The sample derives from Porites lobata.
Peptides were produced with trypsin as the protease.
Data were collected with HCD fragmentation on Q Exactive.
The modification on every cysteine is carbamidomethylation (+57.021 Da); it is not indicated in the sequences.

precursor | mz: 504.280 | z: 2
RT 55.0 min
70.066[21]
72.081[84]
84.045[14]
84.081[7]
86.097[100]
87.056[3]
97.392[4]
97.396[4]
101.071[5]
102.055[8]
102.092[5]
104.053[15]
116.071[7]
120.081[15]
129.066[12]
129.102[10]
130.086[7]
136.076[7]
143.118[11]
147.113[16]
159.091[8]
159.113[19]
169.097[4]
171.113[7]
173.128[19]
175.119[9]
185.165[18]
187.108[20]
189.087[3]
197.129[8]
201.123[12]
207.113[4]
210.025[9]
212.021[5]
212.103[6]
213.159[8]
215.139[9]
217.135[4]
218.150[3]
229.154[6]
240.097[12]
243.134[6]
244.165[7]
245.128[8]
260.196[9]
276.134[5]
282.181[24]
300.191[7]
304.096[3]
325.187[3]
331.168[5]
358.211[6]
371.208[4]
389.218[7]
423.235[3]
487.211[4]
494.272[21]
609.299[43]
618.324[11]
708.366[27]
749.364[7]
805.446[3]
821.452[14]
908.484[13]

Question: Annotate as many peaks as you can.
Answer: 175.119 [y1 +R], 423.235 [y3 +TF], 494.272 [y4 +A], 609.299 [y5 +D], 708.366 [y6 +V], 821.452 [y7 +L], 908.484 [y8 +S], 187.108 [b2 +VS], 300.191 [b3 +L], 169.097 [b2-H2O], 282.181 [b3-H2O], 159.113 [a2], 173.128 [SL-CO internal], 185.165 [LV-CO internal], 201.123 [SL internal], 213.159 [LV internal], 72.081 [Imm-V], 86.097 [Imm-L/I], 120.081 [Imm-F]

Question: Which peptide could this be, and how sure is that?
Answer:
1. VSLVDATFR, probability 99%

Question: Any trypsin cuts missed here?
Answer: The peptide contains none.

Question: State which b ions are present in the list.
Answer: b2 and b3.